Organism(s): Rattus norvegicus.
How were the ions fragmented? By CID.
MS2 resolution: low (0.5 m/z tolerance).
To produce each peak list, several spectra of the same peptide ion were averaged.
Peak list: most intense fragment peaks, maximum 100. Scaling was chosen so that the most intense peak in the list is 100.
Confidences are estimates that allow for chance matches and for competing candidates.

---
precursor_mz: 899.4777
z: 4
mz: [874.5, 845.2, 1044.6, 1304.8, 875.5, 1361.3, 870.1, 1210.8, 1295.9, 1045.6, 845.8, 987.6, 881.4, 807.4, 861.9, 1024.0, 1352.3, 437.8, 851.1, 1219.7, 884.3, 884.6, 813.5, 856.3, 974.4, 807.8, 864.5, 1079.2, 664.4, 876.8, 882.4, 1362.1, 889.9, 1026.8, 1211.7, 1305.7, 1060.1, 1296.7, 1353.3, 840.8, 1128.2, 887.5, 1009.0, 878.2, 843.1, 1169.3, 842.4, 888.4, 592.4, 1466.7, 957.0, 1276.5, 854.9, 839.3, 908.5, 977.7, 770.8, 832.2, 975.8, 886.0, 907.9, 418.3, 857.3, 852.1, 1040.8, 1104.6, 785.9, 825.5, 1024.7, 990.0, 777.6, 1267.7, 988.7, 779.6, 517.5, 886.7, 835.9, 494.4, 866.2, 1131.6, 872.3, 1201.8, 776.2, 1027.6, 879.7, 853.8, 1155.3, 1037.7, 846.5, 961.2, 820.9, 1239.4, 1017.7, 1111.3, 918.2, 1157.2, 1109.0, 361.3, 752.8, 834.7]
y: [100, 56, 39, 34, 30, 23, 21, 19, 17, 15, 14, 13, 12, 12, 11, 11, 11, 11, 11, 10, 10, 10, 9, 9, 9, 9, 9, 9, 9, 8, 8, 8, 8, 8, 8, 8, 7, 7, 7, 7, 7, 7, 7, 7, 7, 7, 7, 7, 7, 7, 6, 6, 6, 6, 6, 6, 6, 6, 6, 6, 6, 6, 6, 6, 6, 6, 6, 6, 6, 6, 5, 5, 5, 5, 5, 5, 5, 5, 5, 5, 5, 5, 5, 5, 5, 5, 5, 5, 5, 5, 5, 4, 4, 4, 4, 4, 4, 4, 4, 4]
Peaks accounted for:
mz,ion
361.3,y3
418.3,y4
437.8,y8^2
664.4,y6
777.6,y7
874.5,y8
875.5,y8 M+1
881.4,y16^2
974.4,b16^2
987.6,y9
988.7,y9 M+1
1044.6,y10
1045.6,y10 M+1
1104.6,b18^2
1210.8,b20-H2O^2
1219.7,b20^2
1295.9,b22-H2O^2
1304.8,b22^2
1352.3,b23-H2O^2
1361.3,b23^2
Match: MSLSSFFLNRPFIFFIMEETIGIPLFVGSVR, probability 99%
Calculated mass: 3593.8819 Da | Share of listed intensity explained: 39% | Stretches of unproven order: M1-F15, M17-E18, E19-T20, F26-V27, S29-R31